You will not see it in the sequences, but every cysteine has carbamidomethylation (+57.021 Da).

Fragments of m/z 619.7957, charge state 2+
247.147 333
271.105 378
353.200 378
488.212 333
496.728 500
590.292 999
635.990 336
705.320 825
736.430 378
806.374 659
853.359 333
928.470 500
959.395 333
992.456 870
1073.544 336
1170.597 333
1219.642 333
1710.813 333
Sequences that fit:
  VFWTDPM[+15.9949]QAK 0.90
PTMs: oxidation on M7 | Elemental formula: C57H83N13O16S | Cleavages seen: 4 of 9 | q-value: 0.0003 | Protein match: Low-density lipoprotein receptor-related protein 2 (Lrp2, A2ARV4) | Taxon: Mus musculus | Observed mass: 1237.577 Da | Order taken from the database: V1-F2, P6-K10
Labelled peaks:
247.15,b2
488.21,y8-17^2
496.73,y8^2
590.29,y5
705.32,y6
806.37,y7
992.46,y8

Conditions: The sample originates from Mus musculus. Experimental condition: material: kidney. Enzyme: trypsin. The measurements were made on TripleTOF 5600.